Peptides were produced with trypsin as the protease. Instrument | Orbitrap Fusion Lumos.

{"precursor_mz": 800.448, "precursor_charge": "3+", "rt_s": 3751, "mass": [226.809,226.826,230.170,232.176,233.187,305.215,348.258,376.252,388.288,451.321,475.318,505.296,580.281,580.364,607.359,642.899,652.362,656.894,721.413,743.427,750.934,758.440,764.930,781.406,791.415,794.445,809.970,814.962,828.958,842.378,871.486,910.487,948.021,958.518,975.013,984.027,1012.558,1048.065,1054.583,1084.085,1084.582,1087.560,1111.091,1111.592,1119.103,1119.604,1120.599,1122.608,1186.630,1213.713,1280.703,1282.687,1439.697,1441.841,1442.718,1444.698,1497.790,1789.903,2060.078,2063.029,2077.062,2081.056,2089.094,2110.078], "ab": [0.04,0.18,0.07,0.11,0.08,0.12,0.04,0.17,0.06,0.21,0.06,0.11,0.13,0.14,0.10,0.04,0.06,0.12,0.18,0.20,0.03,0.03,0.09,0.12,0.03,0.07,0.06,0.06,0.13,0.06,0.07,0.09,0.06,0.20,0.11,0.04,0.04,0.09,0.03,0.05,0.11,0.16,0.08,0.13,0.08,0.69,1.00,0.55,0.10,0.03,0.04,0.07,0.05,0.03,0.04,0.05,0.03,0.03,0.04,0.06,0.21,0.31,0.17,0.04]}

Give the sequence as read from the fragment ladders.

A precursor at m/z 800.448 with charge 3+ means a neutral mass of 2398.322 Da.

For the y series, read from the C-terminus and start from water plus a proton (19.018):
y1 451.321: +432.303 = K(+304.21)
y2 580.364: +129.043 = E
y3 743.427: +163.063 = Y
y4 871.486: +128.059 = Q
y5 958.518: +87.032 = S
y6 1087.560: +129.042 = E
y7 1186.630: +99.070 = V
From the last y ion to the intact peptide (MH+): 1212.70 = residues left unassigned

b ladder, read from the N-terminal end, beginning with a proton (1.007):
b1 376.252: +375.245 = A with the terminal +304.21
b2 505.296: +129.044 = E
b3 652.362: +147.066 = F
b4 781.406: +129.044 = E
b5 1213.713: +432.307 = K(+304.21)

Sequence matched: [TMTpro]-AEFEK[TMTpro]VESQYEK[TMTpro] (theoretical mass 2398.320 Da).

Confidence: 99%
Annotation: cleaved tag = 305.215 | a1 = 348.258 | b1 = 376.252 | y1 = 451.321 | b2 = 505.296 | y2 = 580.364 | b5++ = 607.359 | b3 = 652.362 | b6++ = 656.894 | b7++ = 721.413 | y3 = 743.427 | b8++ = 764.930 | b4 = 781.406 | precursor-H2O+++ = 794.445 | y8++ = 809.970 | b9++ = 828.958 | y4 = 871.486 | b10++ = 910.487 | y10++ = 948.021 | y5 = 958.518 | b11++ = 975.013 | y6 = 1087.560 | y7 = 1186.630 | b5 = 1213.713